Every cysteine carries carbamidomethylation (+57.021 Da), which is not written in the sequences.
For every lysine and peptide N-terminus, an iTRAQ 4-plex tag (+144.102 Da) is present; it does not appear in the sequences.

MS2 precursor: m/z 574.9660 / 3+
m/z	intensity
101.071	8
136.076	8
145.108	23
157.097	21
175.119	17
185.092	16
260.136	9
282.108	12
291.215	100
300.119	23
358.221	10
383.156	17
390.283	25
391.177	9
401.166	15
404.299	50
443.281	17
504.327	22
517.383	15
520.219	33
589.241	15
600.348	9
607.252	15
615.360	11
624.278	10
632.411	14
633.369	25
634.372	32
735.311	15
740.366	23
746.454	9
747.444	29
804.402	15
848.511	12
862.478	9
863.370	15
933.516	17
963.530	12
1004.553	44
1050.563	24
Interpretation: DMESQQLDDILK (0.99)
PTMs: only the fixed ones | Molecular formula: C67[13C]6H123N17[15N]2O26S | Theoretical neutral mass: 1721.8749 Da | Share of listed intensity explained: 44% | Bonds covered: 11 of 11 | Taxon: Mus musculus | Order not fixed by the main ion series: none
Ion assignments: [(101.07, "Q immonium"), (145.11, "intact tag"), (260.14, "b(1)"), (291.22, "y(1)"), (391.18, "b(2)"), (404.30, "y(2)"), (517.38, "y(3)"), (520.22, "b(3)"), (589.24, "b(4)-18"), (607.25, "b(4)"), (632.41, "y(4)"), (735.31, "b(5)"), (747.44, "y(5)"), (863.37, "b(6)")]

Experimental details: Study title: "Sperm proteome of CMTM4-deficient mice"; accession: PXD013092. organism=Mus musculus. Digestion: trypsin. Which instrument? Q Exactive.